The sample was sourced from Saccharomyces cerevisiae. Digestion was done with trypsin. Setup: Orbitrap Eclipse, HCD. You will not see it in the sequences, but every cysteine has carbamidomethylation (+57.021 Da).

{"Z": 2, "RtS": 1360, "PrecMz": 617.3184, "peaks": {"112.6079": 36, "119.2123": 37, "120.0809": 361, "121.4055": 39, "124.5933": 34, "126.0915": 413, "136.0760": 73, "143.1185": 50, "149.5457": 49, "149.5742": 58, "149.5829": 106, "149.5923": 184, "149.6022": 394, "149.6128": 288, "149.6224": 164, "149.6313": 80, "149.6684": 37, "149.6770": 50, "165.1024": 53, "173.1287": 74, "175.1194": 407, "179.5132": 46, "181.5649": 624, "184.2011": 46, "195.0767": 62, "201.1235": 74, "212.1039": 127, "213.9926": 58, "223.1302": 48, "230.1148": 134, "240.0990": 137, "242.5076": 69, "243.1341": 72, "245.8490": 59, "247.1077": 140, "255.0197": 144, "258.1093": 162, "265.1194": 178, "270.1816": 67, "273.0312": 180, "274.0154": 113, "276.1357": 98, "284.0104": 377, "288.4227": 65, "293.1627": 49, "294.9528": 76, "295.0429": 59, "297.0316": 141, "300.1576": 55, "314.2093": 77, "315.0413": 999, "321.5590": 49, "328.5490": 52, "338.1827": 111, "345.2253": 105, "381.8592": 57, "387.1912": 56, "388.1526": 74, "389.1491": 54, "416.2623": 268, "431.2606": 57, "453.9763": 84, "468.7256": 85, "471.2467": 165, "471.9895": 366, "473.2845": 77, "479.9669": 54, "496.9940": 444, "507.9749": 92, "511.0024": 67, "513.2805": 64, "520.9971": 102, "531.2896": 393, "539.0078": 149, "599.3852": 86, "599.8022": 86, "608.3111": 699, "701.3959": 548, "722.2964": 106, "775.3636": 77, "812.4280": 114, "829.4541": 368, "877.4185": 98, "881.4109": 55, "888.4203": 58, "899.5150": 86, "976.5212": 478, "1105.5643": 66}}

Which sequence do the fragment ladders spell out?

Precursor neutral mass is 1232.622 Da (m/z 617.3184, charge state 2+).

We read the y series from the C-terminus, starting from water plus a proton (19.018):
y1 175.1194: +156.1016 = R
y(n) 345.2253: +170.1059 = tentatively A + V, or G + L/I, order unknown
y(n) 416.2623: +71.0370 = A
y(n) 531.2896: +115.0273 = D
y(n) 701.3959: +170.1063 = tentatively A + V, or G + L/I, order unknown
y(n) 829.4541: +128.0582 = Q
y(n) 976.5212: +147.0671 = F
y(n) 1105.5643: +129.0431 = E
Subtract the last y ion from the whole peptide (MH+): 128.07 = Q

These steps get as far as QEFQ{170.1063}DA{170.1059}R, leaving the gaps open.

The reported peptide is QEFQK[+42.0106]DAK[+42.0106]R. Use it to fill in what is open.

K[+42.0106] weighs 170.106, for the gap of 170.1063.
K[+42.0106] weighs 170.106, for the gap of 170.1059.
The whole peptide comes to 1232.615 Da, against 1232.622 measured.

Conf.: 0.90
What each peak is:
m/z 608.3111: prec-H2O^2+
m/z 701.3959: y5
m/z 976.5212: y7
m/z 126.0915: imm(K(ac)-NH3)
m/z 175.1194: y1
m/z 531.2896: y4
m/z 829.4541: y6
m/z 120.0809: imm(F)
m/z 416.2623: y3
m/z 258.1093: b2
m/z 240.0990: b2-H2O
m/z 230.1148: a2
m/z 812.4280: y6-NH3
m/z 345.2253: y2
m/z 388.1526: b3-NH3
m/z 1105.5643: y8
m/z 513.2805: y4-H2O
m/z 143.1185: imm(K(ac))